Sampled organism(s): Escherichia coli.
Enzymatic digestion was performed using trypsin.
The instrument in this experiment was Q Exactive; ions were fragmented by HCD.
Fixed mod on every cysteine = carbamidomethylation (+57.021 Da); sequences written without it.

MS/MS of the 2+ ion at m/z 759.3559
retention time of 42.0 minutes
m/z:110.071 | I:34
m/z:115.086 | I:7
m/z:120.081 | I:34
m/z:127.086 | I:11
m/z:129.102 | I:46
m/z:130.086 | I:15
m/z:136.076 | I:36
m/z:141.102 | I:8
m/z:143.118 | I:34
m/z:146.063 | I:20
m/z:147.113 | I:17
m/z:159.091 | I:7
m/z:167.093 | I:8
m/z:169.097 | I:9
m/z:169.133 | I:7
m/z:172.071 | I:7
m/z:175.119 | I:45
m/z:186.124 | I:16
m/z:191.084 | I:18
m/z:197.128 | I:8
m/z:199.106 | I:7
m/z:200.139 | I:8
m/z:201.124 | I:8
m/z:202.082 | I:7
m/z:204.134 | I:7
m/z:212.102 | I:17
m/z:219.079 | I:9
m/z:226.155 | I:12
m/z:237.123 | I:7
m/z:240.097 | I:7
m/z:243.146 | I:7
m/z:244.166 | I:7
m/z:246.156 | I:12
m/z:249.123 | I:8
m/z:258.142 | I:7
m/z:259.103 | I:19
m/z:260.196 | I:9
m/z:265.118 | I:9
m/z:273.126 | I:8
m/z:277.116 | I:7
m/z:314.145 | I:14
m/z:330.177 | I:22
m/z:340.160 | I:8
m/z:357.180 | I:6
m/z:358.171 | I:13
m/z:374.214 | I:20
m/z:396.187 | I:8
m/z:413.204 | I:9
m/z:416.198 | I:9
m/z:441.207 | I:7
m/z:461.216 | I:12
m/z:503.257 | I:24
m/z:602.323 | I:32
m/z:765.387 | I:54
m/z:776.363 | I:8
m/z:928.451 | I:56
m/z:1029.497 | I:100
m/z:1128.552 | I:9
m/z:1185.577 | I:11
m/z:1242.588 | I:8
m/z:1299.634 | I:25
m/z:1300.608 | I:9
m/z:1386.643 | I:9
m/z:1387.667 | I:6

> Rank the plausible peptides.
MSGGGVTYYVEQAR
Confidence: high, 99%
Other contenders: none

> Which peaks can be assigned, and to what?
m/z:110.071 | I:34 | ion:?
m/z:115.086 | I:7 | ion:?
m/z:120.081 | I:34 | ion:?
m/z:127.086 | I:11 | ion:?
m/z:129.102 | I:46 | ion:?
m/z:130.086 | I:15 | ion:?
m/z:136.076 | I:36 | ion:imm(Y)
m/z:141.102 | I:8 | ion:?
m/z:143.118 | I:34 | ion:?
m/z:146.063 | I:20 | ion:?
m/z:147.113 | I:17 | ion:?
m/z:159.091 | I:7 | ion:?
m/z:167.093 | I:8 | ion:?
m/z:169.097 | I:9 | ion:?
m/z:169.133 | I:7 | ion:?
m/z:172.071 | I:7 | ion:int. GGG
m/z:175.119 | I:45 | ion:y1+
m/z:186.124 | I:16 | ion:?
m/z:191.084 | I:18 | ion:a2+
m/z:197.128 | I:8 | ion:?
m/z:199.106 | I:7 | ion:?
m/z:200.139 | I:8 | ion:?
m/z:201.124 | I:8 | ion:int. VT
m/z:202.082 | I:7 | ion:int. SGG
m/z:204.134 | I:7 | ion:?
m/z:212.102 | I:17 | ion:?
m/z:219.079 | I:9 | ion:b2+
m/z:226.155 | I:12 | ion:?
m/z:237.123 | I:7 | ion:int. TY-CO
m/z:240.097 | I:7 | ion:?
m/z:243.146 | I:7 | ion:?
m/z:244.166 | I:7 | ion:?
m/z:246.156 | I:12 | ion:y2+
m/z:249.123 | I:8 | ion:?
m/z:258.142 | I:7 | ion:int. GVT
m/z:259.103 | I:19 | ion:int. SGGG
m/z:260.196 | I:9 | ion:?
m/z:265.118 | I:9 | ion:int. TY
m/z:273.126 | I:8 | ion:?
m/z:277.116 | I:7 | ion:?
m/z:314.145 | I:14 | ion:?
m/z:330.177 | I:22 | ion:?
m/z:340.160 | I:8 | ion:?
m/z:357.180 | I:6 | ion:?
m/z:358.171 | I:13 | ion:?
m/z:374.214 | I:20 | ion:y3+
m/z:396.187 | I:8 | ion:?
m/z:413.204 | I:9 | ion:?
m/z:416.198 | I:9 | ion:?
m/z:441.207 | I:7 | ion:?
m/z:461.216 | I:12 | ion:?
m/z:503.257 | I:24 | ion:y4+
m/z:602.323 | I:32 | ion:y5+
m/z:765.387 | I:54 | ion:y6+
m/z:776.363 | I:8 | ion:?
m/z:928.451 | I:56 | ion:y7+
m/z:1029.497 | I:100 | ion:y8+
m/z:1128.552 | I:9 | ion:?
m/z:1185.577 | I:11 | ion:y10+
m/z:1242.588 | I:8 | ion:?
m/z:1299.634 | I:25 | ion:y12+
m/z:1300.608 | I:9 | ion:?
m/z:1386.643 | I:9 | ion:?
m/z:1387.667 | I:6 | ion:?